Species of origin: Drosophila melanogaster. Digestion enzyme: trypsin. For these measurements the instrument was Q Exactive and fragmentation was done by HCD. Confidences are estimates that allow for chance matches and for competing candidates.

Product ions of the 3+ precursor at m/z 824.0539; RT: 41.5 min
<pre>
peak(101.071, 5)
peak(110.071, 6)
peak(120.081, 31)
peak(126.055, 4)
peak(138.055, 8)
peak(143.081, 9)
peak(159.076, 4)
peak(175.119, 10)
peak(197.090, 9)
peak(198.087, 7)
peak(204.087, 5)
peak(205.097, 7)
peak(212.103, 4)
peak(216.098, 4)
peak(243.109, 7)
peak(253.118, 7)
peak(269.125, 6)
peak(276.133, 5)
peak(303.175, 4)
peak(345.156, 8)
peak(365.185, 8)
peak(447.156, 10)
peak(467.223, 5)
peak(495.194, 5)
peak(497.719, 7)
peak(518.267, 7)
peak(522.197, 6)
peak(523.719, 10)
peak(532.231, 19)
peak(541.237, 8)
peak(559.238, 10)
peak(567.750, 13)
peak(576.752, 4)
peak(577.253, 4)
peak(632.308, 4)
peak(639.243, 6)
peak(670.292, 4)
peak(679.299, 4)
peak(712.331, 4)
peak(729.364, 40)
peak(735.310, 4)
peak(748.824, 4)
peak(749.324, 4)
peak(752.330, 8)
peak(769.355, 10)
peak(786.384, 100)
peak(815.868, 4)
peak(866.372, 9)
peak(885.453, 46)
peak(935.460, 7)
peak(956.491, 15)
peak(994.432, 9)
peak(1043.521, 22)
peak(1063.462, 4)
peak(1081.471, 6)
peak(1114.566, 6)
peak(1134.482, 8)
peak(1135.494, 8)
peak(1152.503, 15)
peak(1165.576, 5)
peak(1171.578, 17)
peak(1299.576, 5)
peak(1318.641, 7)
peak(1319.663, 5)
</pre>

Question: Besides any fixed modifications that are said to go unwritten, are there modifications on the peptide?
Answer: No reportable modification.

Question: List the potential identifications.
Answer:
1. NQDHGSLNQSAFGASAVGPNSQQR - 0.99

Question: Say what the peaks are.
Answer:
* 101.071 = imm. Q
* 110.071 = imm. H
* 120.081 = imm. F
* 159.076 = internal SA
* 175.119 = y1
* 198.087 = internal QS-H2O
* 205.097 = internal FG
* 212.103 = internal PN
* 216.098 = internal QS
* 243.109 = b2
* 269.125 = internal GPN
* 276.133 = internal AFG
* 303.175 = y2
* 365.185 = y6(2+)
* 495.194 = b4
* 497.719 = b9(2+)
* 518.267 = y4
* 532.231 = b10-H2O(2+)
* 541.237 = b10(2+)
* 567.750 = b11-H2O(2+)
* 576.752 = b11(2+)
* 577.253 = b11(2+) 13C
* 632.308 = y5
* 639.243 = b6
* 670.292 = b13-NH3(2+)
* 712.331 = y6-NH3
* 729.364 = y6
* 735.310 = b7-NH3
* 748.824 = b15-H2O(2+)
* 749.324 = b15-NH3(2+)
* 752.330 = b7
* 769.355 = y7-NH3
* 786.384 = y7
* 866.372 = b8
* 885.453 = y8
* 956.491 = y9
* 994.432 = b9
* 1043.521 = y10
* 1063.462 = b10-H2O
* 1081.471 = b10
* 1114.566 = y11
* 1134.482 = b11-H2O
* 1135.494 = b11-H2O 13C
* 1152.503 = b11
* 1171.578 = y12
* 1299.576 = b12
* 1318.641 = y13